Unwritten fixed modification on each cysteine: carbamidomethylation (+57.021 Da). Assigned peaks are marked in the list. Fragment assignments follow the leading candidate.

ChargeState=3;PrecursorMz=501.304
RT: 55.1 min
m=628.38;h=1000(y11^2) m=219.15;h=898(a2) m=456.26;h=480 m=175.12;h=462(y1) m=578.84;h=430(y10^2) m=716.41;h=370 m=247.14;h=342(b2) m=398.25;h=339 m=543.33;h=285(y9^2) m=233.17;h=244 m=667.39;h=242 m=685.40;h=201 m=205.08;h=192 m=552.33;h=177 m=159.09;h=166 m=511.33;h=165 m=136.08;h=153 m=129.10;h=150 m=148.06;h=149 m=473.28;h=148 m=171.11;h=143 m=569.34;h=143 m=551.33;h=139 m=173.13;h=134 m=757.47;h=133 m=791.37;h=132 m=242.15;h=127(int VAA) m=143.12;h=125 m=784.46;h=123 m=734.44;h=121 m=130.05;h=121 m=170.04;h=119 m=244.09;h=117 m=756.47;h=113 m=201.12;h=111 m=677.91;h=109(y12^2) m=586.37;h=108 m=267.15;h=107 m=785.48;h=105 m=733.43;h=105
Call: FVVAATLQDIIRR
Conf.: fairly high, 90%
PTMs: none
Elemental formula: C68H116N20O18
Monoisotopic mass: 1500.8776 Da
Measured neutral mass: 1500.890 Da
Peptide ends: one end was not made by the enzyme
Order not shown by the fragments: A5-R12

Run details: Organism: Homo sapiens. Sample details: material: lens fiber cells; extract: urea-insoluble fraction; lens region: outer nucleus. The digesting enzyme was trypsin. Fragmentation was carried out by HCD, with Q Exactive as the instrument.